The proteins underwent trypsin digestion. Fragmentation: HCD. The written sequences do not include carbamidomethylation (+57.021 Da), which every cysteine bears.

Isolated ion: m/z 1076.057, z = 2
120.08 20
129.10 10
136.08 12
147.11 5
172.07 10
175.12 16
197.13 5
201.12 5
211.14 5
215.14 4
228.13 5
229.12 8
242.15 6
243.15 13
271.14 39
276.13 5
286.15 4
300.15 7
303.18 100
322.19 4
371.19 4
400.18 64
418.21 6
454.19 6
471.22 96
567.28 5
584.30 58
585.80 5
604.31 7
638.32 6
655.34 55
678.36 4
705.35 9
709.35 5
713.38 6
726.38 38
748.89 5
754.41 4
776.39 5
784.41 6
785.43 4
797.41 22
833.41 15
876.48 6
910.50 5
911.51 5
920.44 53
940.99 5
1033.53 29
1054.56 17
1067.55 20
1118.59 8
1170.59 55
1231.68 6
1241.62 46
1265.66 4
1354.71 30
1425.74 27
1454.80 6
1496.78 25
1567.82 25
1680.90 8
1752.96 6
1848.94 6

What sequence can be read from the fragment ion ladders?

Precursor m/z 1076.057 at 2+ works out to 2150.099 Da neutral mass.

y ladder as read from the C-terminus, with water plus a proton (19.018) as the base:
y1 175.12: +156.10 = R
y2 303.18: +128.06 = Q
y3 418.21: +115.03 = D
y5 604.31: +186.10 = tentatively S + V, order unknown
y6 705.35: +101.04 = T
y7 776.39: +71.04 = A
y8 833.41: +57.02 = G
y9 920.44: +87.03 = S
y10 1033.53: +113.09 = L/I
y11 1170.59: +137.06 = H
y12 1241.62: +71.03 = A
y13 1354.71: +113.09 = L/I
y14 1425.74: +71.03 = A
y15 1496.78: +71.04 = A
y16 1567.82: +71.04 = A
y17 1680.90: +113.08 = L/I
The whole peptide (MH+) lies 470.21 above the last y ion, matching a gap that this step does not resolve

b-ion series, N-terminus onward, starting at 1.007 (a proton):
b2 172.07: +171.06 = tentatively G + N, order unknown
b3 271.14: +99.07 = V
b4 400.18: +129.04 = E
b5 471.22: +71.04 = A
b6 584.30: +113.08 = L/I
b7 655.34: +71.04 = A
b8 726.38: +71.04 = A
b9 797.41: +71.03 = A
b10 910.50: +113.09 = L/I
b12 1118.59: +208.09 = tentatively A + H, order unknown
b13 1231.68: +113.09 = L/I
b? 1848.94: +617.26 = a gap that this step does not resolve
From the last b ion to the whole peptide (MH+ - H2O): 284.16 = tentatively Q + R, order unknown

Sequence with mass gaps: <gap 171.06>VEALAAALAHLSGAT<gap 186.10>DQR. L stands for leucine or isoleucine, which have the same mass.

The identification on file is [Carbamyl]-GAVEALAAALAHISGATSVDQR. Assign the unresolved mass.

The gap of 171.06 is [Carbamyl]-GA, calculated 171.064.
The gap of 186.10 is SV, calculated 186.100.
Whole peptide: calculated 2150.108 Da, measured 2150.099.

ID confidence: 99%
Matched peaks:
- 175.12: y1+
- 303.18: y2+
- 418.21: y3+
- 604.31: y5+
- 705.35: y6+
- 776.39: y7+
- 833.41: y8+
- 920.44: y9+
- 1033.53: y10+
- 1170.59: y11+
- 585.80: y11++
- 1241.62: y12+
- 1354.71: y13+
- 1425.74: y14+
- 713.38: y14++
- 1496.78: y15+
- 748.89: y15++
- 1567.82: y16+
- 784.41: y16++
- 1680.90: y17+
- 876.48: y18++
- 940.99: y19++
- 172.07: b2+
- 271.14: b3+
- 400.18: b4+
- 471.22: b5+
- 584.30: b6+
- 655.34: b7+
- 726.38: b8+
- 797.41: b9+
- 910.50: b10+
- 1118.59: b12+
- 1231.68: b13+
- 1848.94: b20+
- 286.15: y2-NH3+
- 243.15: a3+
- 1067.55: p-NH3++
- 201.12: internal-IS
- 229.12: internal-VE
- 300.15: internal-AVE
- 322.19: internal-LAH
- 371.19: internal-AVEA
- 911.51: b10+ iso1